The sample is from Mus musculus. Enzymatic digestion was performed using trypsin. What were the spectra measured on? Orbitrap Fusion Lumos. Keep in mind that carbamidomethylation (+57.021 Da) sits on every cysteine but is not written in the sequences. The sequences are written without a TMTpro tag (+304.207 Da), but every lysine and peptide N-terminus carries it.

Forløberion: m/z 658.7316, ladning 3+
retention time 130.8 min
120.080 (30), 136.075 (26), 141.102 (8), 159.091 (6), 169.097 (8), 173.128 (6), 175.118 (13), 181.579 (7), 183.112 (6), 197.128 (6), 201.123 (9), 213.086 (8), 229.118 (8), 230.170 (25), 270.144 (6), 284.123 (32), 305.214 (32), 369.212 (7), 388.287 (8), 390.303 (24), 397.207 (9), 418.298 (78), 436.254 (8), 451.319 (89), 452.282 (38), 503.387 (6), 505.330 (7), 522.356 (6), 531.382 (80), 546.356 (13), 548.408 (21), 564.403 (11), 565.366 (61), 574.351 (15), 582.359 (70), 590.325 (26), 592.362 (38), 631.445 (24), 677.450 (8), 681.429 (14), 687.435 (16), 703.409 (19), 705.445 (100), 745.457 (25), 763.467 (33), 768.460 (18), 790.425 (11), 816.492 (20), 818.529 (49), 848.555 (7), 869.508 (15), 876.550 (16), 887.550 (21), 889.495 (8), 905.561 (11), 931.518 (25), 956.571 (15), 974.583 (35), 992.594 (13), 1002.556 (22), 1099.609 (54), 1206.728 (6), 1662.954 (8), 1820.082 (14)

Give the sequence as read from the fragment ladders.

The neutral mass of the precursor (m/z 658.7316, 3+) is 1973.173 Da.

y-ion series, C-terminus onward, starting at 19.018 (water plus a proton):
y1 451.319: +432.301 = K(+304.21)
y2 582.359: +131.040 = M
y3 681.429: +99.070 = V
y4 768.460: +87.031 = S
y5 869.508: +101.048 = T
Remaining mass between the last y ion and MH+: 1104.67 = an unread stretch

b series, reading in from the N-terminus, initial value a proton (1.007):
b1 418.298: +417.291 = L/I with the terminal +304.21
b2 505.330: +87.032 = S
b3 592.362: +87.032 = S
b4 705.445: +113.083 = L/I
b5 818.529: +113.084 = L/I
b6 905.561: +87.032 = S
b7 992.594: +87.033 = S
b9 1206.728: +214.134 = a mass that would fit L/I + T

Between the cleavages of b 992.594 and y 869.508, by the precursor mass: 113.09 = L/I

Calculated mass 1973.173 Da; matched peptide ISSILSSLTSVMK. The masses do not tell L from I, so that choice is not read from the ladders.

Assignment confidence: 0.99
Assignments: y1 451.319, y2 582.359, y3 681.429, y4 768.460, y5 869.508, b1 418.298, b2 505.330, b3 592.362, b4 705.445, b5 818.529, b6 905.561, b7 992.594, b9 1206.728, b3-H2O 574.351, b4-H2O 687.435, b6-H2O 887.550, b7-H2O 974.583, a1 390.303, a4 677.450, SI-CO internal 173.128, SI-H2O internal 183.112, SI internal 201.123, cleaved tag 305.214